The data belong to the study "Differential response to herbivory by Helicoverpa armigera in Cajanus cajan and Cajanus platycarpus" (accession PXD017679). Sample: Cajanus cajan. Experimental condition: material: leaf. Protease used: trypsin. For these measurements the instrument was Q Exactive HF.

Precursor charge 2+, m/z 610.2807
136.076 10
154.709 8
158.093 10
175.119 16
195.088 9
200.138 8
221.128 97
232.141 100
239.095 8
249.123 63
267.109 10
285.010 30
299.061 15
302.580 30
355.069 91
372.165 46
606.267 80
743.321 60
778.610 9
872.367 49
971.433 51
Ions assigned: 158.093 -> y1-17; 175.119 -> y1; 195.088 -> int(HG); 221.128 -> a2; 232.141 -> y2; 249.123 -> b2; 267.109 -> int(EH); 372.165 -> y7^2; 606.267 -> y6; 743.321 -> y7; 872.367 -> y8; 971.433 -> y9
Likeliest peptide: TFVEHGMADGR (0.99)
Monoisotopic mass: 1218.5452 Da
Precursor error: +1.4 ppm
Share of listed intensity explained: 74%
Cleavages seen: 6 of 10
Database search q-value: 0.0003
Source protein: monodehydroascorbate reductase (NADH) (KK1_014061, A0A151SV13)
Organism: Cajanus cajan